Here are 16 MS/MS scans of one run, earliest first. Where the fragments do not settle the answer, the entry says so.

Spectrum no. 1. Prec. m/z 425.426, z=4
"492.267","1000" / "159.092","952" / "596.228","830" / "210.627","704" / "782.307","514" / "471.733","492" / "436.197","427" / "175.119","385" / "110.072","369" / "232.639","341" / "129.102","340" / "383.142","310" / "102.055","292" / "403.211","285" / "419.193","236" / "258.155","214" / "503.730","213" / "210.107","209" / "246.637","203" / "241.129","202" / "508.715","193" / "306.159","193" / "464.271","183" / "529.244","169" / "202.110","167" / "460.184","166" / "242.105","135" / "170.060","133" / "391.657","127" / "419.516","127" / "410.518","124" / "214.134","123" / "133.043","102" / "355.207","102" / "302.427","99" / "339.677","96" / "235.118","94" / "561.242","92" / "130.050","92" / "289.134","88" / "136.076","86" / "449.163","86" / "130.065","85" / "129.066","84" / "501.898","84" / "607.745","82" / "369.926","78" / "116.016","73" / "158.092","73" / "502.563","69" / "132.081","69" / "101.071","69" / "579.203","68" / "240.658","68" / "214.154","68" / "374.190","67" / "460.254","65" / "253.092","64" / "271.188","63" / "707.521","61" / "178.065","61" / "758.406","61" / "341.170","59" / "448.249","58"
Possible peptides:
#1 KC[+57.0215]C[+57.0215]EDGM[+15.9949]RENPMR, probability 90%
Theoretical neutral mass: 1697.6742 Da | Intensity explained: 21% | Backbone bonds with an ion: 7 of 12 | Protein: Complement C3 (C3, P01024) | Neutral mass: 1697.675 Da | Order taken from the database: K1-C2, G6-N10
Peaks accounted for: y1 +R = 175.12, y2 +M = 306.16, y3 +P = 403.21, y3^2 = 202.11, y8^2 = 503.73, y9^2 +D = 561.24, b2 +KC[+57.0215] = 289.13, b3 +C[+57.0215] = 449.16, y1-NH3 = 158.09, y8-CH4SO^2 = 471.73, y9-CH4SO^2 = 529.24, E immonium = 102.06, C(cam) immonium = 133.04

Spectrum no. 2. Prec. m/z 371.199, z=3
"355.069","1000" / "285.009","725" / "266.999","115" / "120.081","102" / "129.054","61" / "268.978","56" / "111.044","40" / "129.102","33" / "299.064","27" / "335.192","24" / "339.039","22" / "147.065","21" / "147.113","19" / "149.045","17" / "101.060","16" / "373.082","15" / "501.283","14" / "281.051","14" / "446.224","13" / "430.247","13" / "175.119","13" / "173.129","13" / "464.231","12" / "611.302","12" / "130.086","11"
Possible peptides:
#1 KMGLAFESTK, probability 90%
Theoretical neutral mass: 1110.5743 Da | Intensity explained: 11% | Backbone bonds with an ion: 5 of 9 | Protein: Apolipoprotein B-100 (APOB, P04114) | Neutral mass: 1110.575 Da | Order taken from the database: K1-L4, S8-T9
Peaks accounted for: y1 +K = 147.11, y3 +ST = 335.19, y4 +E = 464.23, y5 +F = 611.30, b4 = 430.25, b5 +A = 501.28, y1-H2O = 129.10, y1-NH3 = 130.09, y4-H2O = 446.22, F immonium = 120.08

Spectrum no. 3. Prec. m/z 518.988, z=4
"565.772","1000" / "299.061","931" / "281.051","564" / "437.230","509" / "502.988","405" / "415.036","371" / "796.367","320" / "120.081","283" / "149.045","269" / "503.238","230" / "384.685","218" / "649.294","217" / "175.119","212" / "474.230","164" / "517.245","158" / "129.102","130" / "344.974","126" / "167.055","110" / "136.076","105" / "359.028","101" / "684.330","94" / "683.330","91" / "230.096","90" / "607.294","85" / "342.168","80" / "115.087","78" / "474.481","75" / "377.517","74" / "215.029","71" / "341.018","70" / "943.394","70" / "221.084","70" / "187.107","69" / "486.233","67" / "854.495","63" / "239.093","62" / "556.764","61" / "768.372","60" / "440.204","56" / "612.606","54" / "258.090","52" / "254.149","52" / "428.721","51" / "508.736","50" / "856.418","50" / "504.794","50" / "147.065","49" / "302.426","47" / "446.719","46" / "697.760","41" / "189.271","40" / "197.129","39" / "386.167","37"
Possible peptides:
#1 DVRDYFM[+15.9949]PC[+57.0215]PGRGHGHR, probability 90%
Theoretical neutral mass: 2071.9217 Da | Intensity explained: 46% | Backbone bonds with an ion: 7 of 16 | Protein: Hemopexin (HPX, P02790) | Neutral mass: 2071.923 Da | Order taken from the database: D1-D4, P10-H16
Peaks accounted for: y1 +R = 175.12, y8^2 = 437.23, y9^2 +C[+57.0215] = 517.25, y10^2 +P = 565.77, y10^3 = 377.52, b4 = 486.23, b5 +Y = 649.29, b6 +F = 796.37, b7 +M[+15.9949] = 943.39, y8-NH3 = 856.42, y8-NH3^2 = 428.72, y9-NH3^2 = 508.74, a2 = 187.11, precursor-CH4SO^4 = 502.99, F immonium = 120.08, Y immonium = 136.08, precursor-CH4SO^4 iso1 = 503.24

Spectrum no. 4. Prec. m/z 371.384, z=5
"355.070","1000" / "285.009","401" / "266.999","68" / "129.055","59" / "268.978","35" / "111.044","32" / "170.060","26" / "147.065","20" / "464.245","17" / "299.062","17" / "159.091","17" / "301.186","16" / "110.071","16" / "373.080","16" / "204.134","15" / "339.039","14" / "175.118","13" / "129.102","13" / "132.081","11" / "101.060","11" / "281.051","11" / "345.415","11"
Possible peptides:
#1 WDLQHPHQHPFEPGK, probability 60%
Neutral mass: 1851.884 Da
Peaks accounted for: y2 +GK = 204.13, y3 +P = 301.19, y1-H2O = 129.10, H immonium = 110.07, W immonium = 159.09

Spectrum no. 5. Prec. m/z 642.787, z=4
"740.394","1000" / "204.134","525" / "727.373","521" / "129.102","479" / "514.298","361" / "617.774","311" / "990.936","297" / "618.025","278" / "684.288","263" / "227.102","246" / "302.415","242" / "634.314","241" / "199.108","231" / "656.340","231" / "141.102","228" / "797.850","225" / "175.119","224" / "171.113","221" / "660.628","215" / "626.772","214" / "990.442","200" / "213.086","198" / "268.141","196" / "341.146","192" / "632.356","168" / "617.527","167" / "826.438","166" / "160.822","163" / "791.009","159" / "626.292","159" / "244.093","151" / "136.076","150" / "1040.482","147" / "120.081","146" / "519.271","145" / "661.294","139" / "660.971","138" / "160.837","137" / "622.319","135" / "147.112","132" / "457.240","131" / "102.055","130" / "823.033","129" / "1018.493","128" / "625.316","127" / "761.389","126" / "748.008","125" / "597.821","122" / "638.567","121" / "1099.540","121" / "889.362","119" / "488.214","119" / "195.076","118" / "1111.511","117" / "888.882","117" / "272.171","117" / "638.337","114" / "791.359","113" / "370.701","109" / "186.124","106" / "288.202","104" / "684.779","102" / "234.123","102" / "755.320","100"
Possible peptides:
#1 TPENFPC[+57.0215]KNLDENYC[+57.0215]RNPDGK, probability 90%
Theoretical neutral mass: 2567.1169 Da | Intensity explained: 35% | Backbone bonds with an ion: 8 of 20 | Protein: Plasminogen (PLG, P00747) | Neutral mass: 2567.119 Da | Order taken from the database: E3-F5, P6-K8, N9-L10, E12-D19
Peaks accounted for: y1 +K = 147.11, y2 +G = 204.13, y10^2 = 626.77, y11^2 +D = 684.29, y13^2 +NL = 797.85, y16^2 +PC[+57.0215]K = 990.44, y16^3 = 660.63, y20^3 = 823.03, y20^4 = 617.53, b2 +TP = 199.11, y1-H2O = 129.10, y2-H2O = 186.12, y10-H2O^2 = 617.77, a2 = 171.11, int PEN = 341.15, int PENF = 488.21, E immonium = 102.06, F immonium = 120.08, Y immonium = 136.08, y16^2 iso1 = 990.94

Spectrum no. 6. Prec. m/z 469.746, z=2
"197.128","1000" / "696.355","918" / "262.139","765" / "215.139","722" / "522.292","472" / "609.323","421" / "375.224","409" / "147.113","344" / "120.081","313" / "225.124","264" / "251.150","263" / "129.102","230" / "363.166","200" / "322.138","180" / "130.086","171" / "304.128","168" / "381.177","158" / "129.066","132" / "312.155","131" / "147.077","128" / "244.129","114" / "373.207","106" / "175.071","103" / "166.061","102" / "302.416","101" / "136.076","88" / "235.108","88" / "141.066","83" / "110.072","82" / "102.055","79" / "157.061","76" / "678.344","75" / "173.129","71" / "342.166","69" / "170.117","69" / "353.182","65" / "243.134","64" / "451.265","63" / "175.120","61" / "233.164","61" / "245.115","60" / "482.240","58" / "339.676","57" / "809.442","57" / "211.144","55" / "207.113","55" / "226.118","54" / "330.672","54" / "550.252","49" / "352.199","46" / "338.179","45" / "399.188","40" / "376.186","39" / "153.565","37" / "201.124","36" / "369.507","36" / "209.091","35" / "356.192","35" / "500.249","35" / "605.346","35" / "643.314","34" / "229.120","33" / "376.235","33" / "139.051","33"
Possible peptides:
#1 ELSSFIDK, probability 99%
Theoretical neutral mass: 937.4757 Da | Intensity explained: 66% | Backbone bonds with an ion: 7 of 7 | Protein: Vitamin D-binding protein (GC, P02774) | Neutral mass: 937.477 Da | Order taken from the database: none
Peaks accounted for: y1 +K = 147.11, y2 +D = 262.14, y3 +I = 375.22, y4 +F = 522.29, y5 +S = 609.32, y6 +S = 696.36, y7 +L = 809.44, b2 +EL = 243.13, y1-H2O = 129.10, y1-NH3 = 130.09, y2-H2O = 244.13, y2-NH3 = 245.12, y6-H2O = 678.34, y6-H2O^2 = 339.68, b2-H2O = 225.12, b3-H2O = 312.16, b4-H2O = 399.19, a1 = 102.06, a2 = 215.14, int SS-CO = 147.08, int SS-H2O = 157.06, int LS-CO = 173.13, int SS = 175.07, int LS = 201.12, int SF-CO = 207.11, int ID = 229.12, int SF = 235.11, int SSF-H2O = 304.13, int SSF = 322.14, int FID = 376.19, F immonium = 120.08

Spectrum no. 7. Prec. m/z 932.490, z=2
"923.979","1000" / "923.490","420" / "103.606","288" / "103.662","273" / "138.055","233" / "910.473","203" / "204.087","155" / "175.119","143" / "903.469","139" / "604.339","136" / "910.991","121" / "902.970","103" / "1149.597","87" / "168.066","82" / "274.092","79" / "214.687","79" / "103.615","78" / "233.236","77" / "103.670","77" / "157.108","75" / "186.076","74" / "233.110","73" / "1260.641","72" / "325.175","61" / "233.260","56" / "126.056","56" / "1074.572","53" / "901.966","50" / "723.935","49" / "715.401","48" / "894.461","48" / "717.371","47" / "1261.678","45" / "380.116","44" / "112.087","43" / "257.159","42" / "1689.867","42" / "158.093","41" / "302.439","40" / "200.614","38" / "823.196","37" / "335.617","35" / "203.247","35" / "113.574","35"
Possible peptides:
#1 RPALNYPVYGETTQVR, probability 90%
Theoretical neutral mass: 1862.9639 Da | Intensity explained: 44% | Backbone bonds with an ion: 4 of 15 | Protein: Proteoglycan 4 (PRG4, Q92954) | Neutral mass: 1862.965 Da | Order taken from the database: R1-Y6, P7-Y9, G10-E11, T12-V15
Peaks accounted for: y1 +R = 175.12, y5 = 604.34, y10 = 1149.60, b6 = 715.40, b9 +PVY = 1074.57, b11 +GE = 1260.64, b15 = 1689.87, y1-H2O = 157.11, y1-NH3 = 158.09, y2-NH3 = 257.16, precursor-H2O^2 = 923.49, precursor-NH3^2 = 923.98, R-NH3 immonium = 112.09

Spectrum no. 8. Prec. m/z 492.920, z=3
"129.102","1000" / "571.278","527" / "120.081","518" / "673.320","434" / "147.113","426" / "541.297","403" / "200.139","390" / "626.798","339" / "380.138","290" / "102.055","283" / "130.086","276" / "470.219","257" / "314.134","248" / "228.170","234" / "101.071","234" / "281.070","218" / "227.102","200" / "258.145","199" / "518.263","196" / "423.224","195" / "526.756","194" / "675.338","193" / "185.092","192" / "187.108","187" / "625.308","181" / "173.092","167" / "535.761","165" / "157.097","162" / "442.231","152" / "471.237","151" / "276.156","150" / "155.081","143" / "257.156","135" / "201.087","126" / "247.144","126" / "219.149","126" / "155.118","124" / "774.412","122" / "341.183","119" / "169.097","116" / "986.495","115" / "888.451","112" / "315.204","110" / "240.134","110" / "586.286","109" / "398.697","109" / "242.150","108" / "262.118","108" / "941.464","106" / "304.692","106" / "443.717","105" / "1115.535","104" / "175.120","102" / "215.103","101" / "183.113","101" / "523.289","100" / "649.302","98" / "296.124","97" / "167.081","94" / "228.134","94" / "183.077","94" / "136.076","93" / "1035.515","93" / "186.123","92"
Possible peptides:
#1 NIDVFNVEDQKR, probability 99%
Theoretical neutral mass: 1475.7369 Da | Intensity explained: 26% | Backbone bonds with an ion: 6 of 11 | Protein: Golgi membrane protein 1 (GOLM1, Q8NBJ4) | Neutral mass: 1475.738 Da | Order taken from the database: N1-I2, D3-V4, E8-K11
Peaks accounted for: y1 +R = 175.12, y5 = 675.34, y6 +V = 774.41, y7 +N = 888.45, y8 +F = 1035.52, y8^2 = 518.26, y10^2 +DV = 625.31, b2 +NI = 228.13, b4 +DV = 442.23, b5-H2O = 571.28, a2 = 200.14, Q immonium = 101.07, E immonium = 102.06, F immonium = 120.08

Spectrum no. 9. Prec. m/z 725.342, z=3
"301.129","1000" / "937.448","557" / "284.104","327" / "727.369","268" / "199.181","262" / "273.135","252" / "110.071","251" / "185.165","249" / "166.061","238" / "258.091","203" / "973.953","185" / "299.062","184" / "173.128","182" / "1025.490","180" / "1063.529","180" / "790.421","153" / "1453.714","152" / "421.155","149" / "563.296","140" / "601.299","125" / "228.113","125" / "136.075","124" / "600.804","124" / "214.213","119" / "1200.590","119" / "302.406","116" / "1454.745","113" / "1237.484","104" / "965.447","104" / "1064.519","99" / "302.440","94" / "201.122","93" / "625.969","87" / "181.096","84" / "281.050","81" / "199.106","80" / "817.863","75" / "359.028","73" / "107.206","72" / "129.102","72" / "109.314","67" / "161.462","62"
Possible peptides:
#1 YHPC[+57.0215]YPGVHC[+57.0215]INLSPGFR, probability 90%
Theoretical neutral mass: 2172.9986 Da | Intensity explained: 54% | Backbone bonds with an ion: 6 of 17 | Protein: Thrombospondin-4 (THBS4, P35443) | Neutral mass: 2173.004 Da | Order taken from the database: Y1-H2, P3-Y5, P6-V8, C10-I11, N12-L13, S14-R18
Peaks accounted for: y5 = 563.30, y7 +NL = 790.42, y9 +C[+57.0215]I = 1063.53, y10 +H = 1200.59, y10^2 = 600.80, y13 +PGV = 1453.71, y13^2 = 727.37, y16^2 +PC[+57.0215]Y = 937.45, b2 +YH = 301.13, a2 = 273.14, int LS-CO = 173.13, int LS = 201.12, int PC[+57.0215] = 258.09, int PC[+57.0215]Y = 421.16, H immonium = 110.07, Y immonium = 136.08

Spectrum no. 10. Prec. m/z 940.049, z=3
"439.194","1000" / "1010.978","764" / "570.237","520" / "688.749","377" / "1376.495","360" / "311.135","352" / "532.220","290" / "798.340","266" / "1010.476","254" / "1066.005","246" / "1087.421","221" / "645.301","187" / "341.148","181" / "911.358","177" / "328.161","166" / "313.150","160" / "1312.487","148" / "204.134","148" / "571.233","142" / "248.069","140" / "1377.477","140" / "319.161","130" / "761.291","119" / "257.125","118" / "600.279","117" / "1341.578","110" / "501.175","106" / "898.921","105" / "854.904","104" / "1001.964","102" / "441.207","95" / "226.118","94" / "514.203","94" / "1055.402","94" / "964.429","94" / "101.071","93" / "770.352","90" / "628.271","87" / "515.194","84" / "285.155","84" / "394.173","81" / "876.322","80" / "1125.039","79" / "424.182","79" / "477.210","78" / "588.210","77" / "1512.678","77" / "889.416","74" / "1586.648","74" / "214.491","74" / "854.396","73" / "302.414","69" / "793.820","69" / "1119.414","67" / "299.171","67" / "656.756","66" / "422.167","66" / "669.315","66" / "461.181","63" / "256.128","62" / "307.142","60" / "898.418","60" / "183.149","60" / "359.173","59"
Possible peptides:
#1 SC[+57.0215]VNAIPDQC[+57.0215]SPLPC[+57.0215]NEDGYM[+15.9949]SC[+57.0215]K, probability 90%
Theoretical neutral mass: 2817.1173 Da | Intensity explained: 33% | Backbone bonds with an ion: 11 of 23 | Protein: Vitamin K-dependent protein S (PROS1, P07225) | Neutral mass: 2817.125 Da | Order taken from the database: S1-C2, V3-N4, P7-S11, P12-L13, P14-C15, N16-E17, G19-M21, C23-K24
Peaks accounted for: y2 +C[+57.0215]K = 307.14, y3 +S = 394.17, y6 +GYM[+15.9949] = 761.29, y7 +D = 876.32, y9 +NE = 1119.41, y11 +PC[+57.0215] = 1376.50, y11^2 = 688.75, y13 +PL = 1586.65, y13^2 = 793.82, y18^2 = 1087.42, b2 +SC[+57.0215] = 248.07, b4 +VN = 461.18, b5 +A = 532.22, b6 +I = 645.30, y4-CH4SO = 477.21, y11-CH4SO = 1312.49, b5-H2O = 514.20, b5-NH3 = 515.19, b6-NH3 = 628.27, int VNA = 285.16, int NAI = 299.17, int PDQ = 341.15, int PDQC[+57.0215] = 501.18, int PDQC[+57.0215]S = 588.21, Q immonium = 101.07

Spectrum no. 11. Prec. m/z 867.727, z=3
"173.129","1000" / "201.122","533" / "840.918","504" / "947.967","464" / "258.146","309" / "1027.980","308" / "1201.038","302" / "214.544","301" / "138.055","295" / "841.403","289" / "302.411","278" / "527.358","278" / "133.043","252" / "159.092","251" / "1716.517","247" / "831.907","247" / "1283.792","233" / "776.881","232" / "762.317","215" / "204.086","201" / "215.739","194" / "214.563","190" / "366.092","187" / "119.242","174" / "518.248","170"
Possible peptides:
#1 SLGEC[+57.0215]C[+57.0215]DVEDSTTC[+57.0215]FNAKGPLLK, probability 90%
Theoretical neutral mass: 2600.1557 Da | Intensity explained: 55% | Backbone bonds with an ion: 6 of 22 | Protein: Vitamin D-binding protein (GC, P02774) | Neutral mass: 2600.159 Da | Order taken from the database: S1-L2, E4-C5, D7-V8, E9-K18, G19-K23
Peaks accounted for: y5 = 527.36, y15^2 = 840.92, y17^2 +DV = 947.97, y18^2 +C[+57.0215] = 1027.98, y21^2 +GEC[+57.0215] = 1201.04, b2 +SL = 201.12, b3 +G = 258.15, y15-H2O^2 = 831.91, a2 = 173.13, C(cam) immonium = 133.04

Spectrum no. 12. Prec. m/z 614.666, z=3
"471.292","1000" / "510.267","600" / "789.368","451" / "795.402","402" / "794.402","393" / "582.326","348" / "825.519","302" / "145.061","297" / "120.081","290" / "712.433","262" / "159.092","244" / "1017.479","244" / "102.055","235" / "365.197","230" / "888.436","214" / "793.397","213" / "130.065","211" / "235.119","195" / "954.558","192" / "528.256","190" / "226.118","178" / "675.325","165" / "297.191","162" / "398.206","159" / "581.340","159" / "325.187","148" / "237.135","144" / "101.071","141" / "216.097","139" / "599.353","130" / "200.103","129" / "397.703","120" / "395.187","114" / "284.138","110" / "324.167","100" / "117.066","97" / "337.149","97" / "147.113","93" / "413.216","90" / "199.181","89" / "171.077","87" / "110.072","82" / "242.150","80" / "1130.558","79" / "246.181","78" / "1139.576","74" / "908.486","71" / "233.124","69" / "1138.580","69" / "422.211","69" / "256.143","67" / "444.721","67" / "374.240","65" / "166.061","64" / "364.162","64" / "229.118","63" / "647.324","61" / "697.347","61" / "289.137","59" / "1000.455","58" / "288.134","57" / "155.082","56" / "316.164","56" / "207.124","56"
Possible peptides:
#1 VHQYFNVELIQPGAVK, probability 99%
Theoretical neutral mass: 1840.9836 Da | Intensity explained: 53% | Backbone bonds with an ion: 13 of 15 | Protein: Complement C3 (C3, P01024) | Neutral mass: 1840.976 Da | Order taken from the database: V1-H2, G13-A14
Peaks accounted for: y1 +K = 147.11, y2 +V = 246.18, y4 +GA = 374.24, y5 +P = 471.29, y6 +Q = 599.35, y7 +I = 712.43, y8 +L = 825.52, y9 +E = 954.56, b2 +VH = 237.14, b3 +Q = 365.20, b4 +Y = 528.26, b5 +F = 675.33, b6 +N = 789.37, b6^2 = 395.19, b7 +V = 888.44, b7^2 = 444.72, b8 +E = 1017.48, b9 +L = 1130.56, y6-NH3 = 582.33, b8-NH3 = 1000.46, int PG = 155.08, int QP = 226.12, int VE = 229.12, int IQ = 242.15, int PGAV = 325.19, Q immonium = 101.07, E immonium = 102.06, H immonium = 110.07, F immonium = 120.08
Probably co-isolated: SGAQATWTELPWPHEK, charge 3, m/z 613.30; its peaks: b2 = 145.06, b3 = 216.10, y3 = 413.22, y4 = 510.27, y6 = 793.40

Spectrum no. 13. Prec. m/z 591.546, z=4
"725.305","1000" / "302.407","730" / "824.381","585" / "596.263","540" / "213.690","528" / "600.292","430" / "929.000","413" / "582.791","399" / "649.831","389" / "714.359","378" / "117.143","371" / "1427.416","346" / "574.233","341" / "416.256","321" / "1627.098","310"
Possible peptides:
#1 ALSKHQDFNSAVQLVENFC[+57.0215]R, probability 90%
Theoretical neutral mass: 2362.1488 Da | Intensity explained: 47% | Backbone bonds with an ion: 5 of 19 | Protein: Prothrombin (F2, P00734) | Neutral mass: 2362.155 Da | Order taken from the database: A1-A11, Q13-L14, N17-R20
Peaks accounted for: y4 = 596.26, y5 +E = 725.31, y6 +V = 824.38, y9^2 +VQL = 582.79, b11^2 = 600.29, b12^2 +V = 649.83

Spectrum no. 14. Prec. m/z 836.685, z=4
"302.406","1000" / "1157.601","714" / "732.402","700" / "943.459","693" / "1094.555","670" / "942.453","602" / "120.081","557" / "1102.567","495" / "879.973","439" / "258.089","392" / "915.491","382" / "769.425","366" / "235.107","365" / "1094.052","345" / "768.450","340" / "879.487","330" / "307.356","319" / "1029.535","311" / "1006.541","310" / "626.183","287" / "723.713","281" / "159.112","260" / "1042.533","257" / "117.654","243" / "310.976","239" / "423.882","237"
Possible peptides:
#1 SVLRPSQFGGQPC[+57.0215]TAPLVAFQPC[+57.0215]IPSKLC[+57.0215]K, probability 60%
Neutral mass: 3342.711 Da
Peaks accounted for: y6 = 732.40, y9 +PC[+57.0215]I = 1102.57, y15^2 = 879.49, y19^2 = 1094.05, b7 = 768.45, b8 +F = 915.49, b10 +GG = 1029.54, b11 +Q = 1157.60, a2 = 159.11, F immonium = 120.08, y19^2 iso1 = 1094.56

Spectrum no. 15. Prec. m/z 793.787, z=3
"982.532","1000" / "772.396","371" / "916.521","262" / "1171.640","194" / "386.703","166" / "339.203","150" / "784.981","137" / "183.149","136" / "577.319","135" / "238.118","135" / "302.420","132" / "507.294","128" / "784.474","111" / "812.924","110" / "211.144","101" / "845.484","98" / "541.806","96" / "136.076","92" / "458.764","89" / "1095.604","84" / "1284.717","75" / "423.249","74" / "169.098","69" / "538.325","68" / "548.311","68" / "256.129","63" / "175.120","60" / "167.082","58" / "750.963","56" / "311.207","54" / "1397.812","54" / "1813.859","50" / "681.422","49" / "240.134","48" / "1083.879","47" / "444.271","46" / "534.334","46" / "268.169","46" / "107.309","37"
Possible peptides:
#1 APAVPAPIQAPSAILPLPGQSVER, probability 90%
Theoretical neutral mass: 2378.3322 Da | Intensity explained: 69% | Backbone bonds with an ion: 11 of 23 | Protein: Isoform 2 of Inter-alpha-trypsin inhibitor heavy chain H4 (ITIH4, Q14624-2) | Neutral mass: 2378.339 Da | Order taken from the database: A1-P2, P5-A6, P7-Q9, P11-A13, P16-L17, P18-E23
Peaks accounted for: y1 +R = 175.12, y7 = 772.40, y7^2 = 386.70, y9 +PL = 982.53, y10 +L = 1095.60, y10^2 = 548.31, b2 +AP = 169.10, b3 +A = 240.13, b4 +V = 339.20, b6 +PA = 507.29, b9 +PIQ = 845.48, b10 +A = 916.52, b13 +PSA = 1171.64, b14 +I = 1284.72, b15 +L = 1397.81, a4 = 311.21, int PI-CO = 183.15, int PI = 211.14, int APS-H2O = 238.12, int APS = 256.13

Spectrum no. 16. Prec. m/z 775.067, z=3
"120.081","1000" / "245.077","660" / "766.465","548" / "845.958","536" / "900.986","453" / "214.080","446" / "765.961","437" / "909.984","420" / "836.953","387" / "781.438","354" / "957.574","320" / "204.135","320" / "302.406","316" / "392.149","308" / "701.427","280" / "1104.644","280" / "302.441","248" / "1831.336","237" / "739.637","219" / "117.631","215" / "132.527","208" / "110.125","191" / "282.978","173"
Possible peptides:
#1 EDFLEQSEQLFGAKPVSLTGK, probability 90%
Theoretical neutral mass: 2322.1743 Da | Intensity explained: 56% | Backbone bonds with an ion: 8 of 20 | Protein: Alpha-2-antiplasmin (SERPINF2, P08697) | Neutral mass: 2322.179 Da | Order taken from the database: E1-D2, E5-Q6, S7-L10, G12-K14, P15-T19, G20-K21
Peaks accounted for: y2 +GK = 204.14, y7 = 701.43, y10 +GAK = 957.57, y11 +F = 1104.64, y15^2 = 781.44, y17^2 +EQ = 909.98, b2 +ED = 245.08, b3 +F = 392.15, y16-NH3^2 = 836.95, y17-H2O^2 = 900.99, F immonium = 120.08

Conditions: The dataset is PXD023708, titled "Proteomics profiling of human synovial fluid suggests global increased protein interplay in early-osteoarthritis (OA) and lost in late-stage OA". Species sampled: Homo sapiens. Experimental condition: material: synovial fluid; clinical group: knee osteoarthritis. Digestion enzyme: trypsin. Note that the data were acquired on Q Exactive HF-X with HCD fragmentation.